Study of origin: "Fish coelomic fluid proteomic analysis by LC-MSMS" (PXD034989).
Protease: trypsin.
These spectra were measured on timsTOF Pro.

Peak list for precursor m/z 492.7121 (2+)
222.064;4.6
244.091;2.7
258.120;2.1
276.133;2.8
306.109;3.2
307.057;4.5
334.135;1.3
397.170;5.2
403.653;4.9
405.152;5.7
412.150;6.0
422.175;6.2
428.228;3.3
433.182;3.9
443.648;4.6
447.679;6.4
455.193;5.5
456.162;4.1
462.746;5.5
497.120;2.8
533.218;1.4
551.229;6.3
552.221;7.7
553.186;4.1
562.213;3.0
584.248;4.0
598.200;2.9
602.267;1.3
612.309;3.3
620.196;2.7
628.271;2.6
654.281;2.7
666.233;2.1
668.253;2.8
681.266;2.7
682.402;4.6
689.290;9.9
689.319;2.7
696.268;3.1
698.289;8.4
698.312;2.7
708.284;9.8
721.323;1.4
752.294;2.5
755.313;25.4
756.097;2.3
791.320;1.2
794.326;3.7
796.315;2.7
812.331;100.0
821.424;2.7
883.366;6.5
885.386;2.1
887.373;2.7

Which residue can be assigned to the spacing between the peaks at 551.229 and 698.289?
Observed difference: 147.060. Matching residue: phenylalanine (F). Residue mass: 147.068.

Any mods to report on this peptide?
Yes. To report: carbamidomethylation on C7.

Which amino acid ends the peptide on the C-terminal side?
R = arginine.

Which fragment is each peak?
y3-NH3 = 405.15 | y3 = 422.18 | y8-H2O++ = 433.18 | y4-H2O = 533.22 | y4 = 551.23 | y5-NH3 = 681.27 | y5 = 698.29 | y6 = 755.31 | y7-H2O = 794.33 | y7 = 812.33 | y8 = 883.37

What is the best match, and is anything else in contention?
TAGGFEC[Carbamidomethyl]SR
Certainty: very high

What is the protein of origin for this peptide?
Ectonucleotide pyrophosphatase/phosphodiesterase family member 2-like isoform X1 (LOC113119725, A0A6P6RIZ7, Carassius auratus), residues 105 to 113; number of other genes with the same peptide: 21.

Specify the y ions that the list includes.
y3, y4, y5, y6, y7 and y8.

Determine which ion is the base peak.
m/z 812.331 is y7: the last 7 residues (GGFECSR), charge 1+.

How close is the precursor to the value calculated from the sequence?
-3.5 ppm, based on a calculated m/z of 492.7138.